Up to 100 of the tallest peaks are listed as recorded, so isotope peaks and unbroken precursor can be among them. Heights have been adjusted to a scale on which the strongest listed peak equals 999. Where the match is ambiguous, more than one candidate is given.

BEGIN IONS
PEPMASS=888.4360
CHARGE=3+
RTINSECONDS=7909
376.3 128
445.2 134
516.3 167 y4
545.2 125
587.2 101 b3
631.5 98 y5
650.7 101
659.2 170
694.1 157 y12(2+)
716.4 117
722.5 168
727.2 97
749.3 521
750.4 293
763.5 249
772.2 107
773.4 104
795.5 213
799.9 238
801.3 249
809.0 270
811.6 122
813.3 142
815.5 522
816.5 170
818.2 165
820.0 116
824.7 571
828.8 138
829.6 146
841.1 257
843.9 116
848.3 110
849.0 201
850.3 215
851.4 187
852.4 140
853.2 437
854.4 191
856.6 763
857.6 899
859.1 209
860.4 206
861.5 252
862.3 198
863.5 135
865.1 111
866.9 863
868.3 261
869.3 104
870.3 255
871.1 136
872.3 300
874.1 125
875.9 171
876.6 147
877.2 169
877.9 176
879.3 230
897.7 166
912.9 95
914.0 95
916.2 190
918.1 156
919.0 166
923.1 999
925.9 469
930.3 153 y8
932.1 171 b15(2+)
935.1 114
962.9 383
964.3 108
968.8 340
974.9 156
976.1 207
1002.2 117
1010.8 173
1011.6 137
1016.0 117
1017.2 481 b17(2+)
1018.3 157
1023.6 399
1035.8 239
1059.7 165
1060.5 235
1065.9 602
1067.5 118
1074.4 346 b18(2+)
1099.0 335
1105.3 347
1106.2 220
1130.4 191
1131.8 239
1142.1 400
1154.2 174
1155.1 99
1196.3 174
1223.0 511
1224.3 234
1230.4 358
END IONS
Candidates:
  [TMT6plex]-LEDSGSAQLFMTHSEGIDLNNR (90%)
Molecular formula: C109[13C]4H180N31[15N]O40S
Calculated mass: 2662.2860 Da
Share of listed intensity explained: 7%
Bond coverage: 6 of 21
Source protein: A-kinase anchor protein 10, mitochondrial (AKAP10, O43572)
Stretches of unproven order: L1-D3, S4-F10, M11-S14, G16-I17, L19-R22

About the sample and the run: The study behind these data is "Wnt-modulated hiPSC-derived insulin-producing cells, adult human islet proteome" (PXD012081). Species of origin: Homo sapiens. The sample: run type: fraction series; material: hiPSC-derived pancreatic endocrine cells and adult pancreatic islets (mixed in TMT pool); extract: basic pH reversed-phase peptide fraction. Protein cleavage by trypsin. The fragmentation method was CID, and the measurements were made on Orbitrap Fusion. The fragment scans are low resolution (about ±0.5 m/z).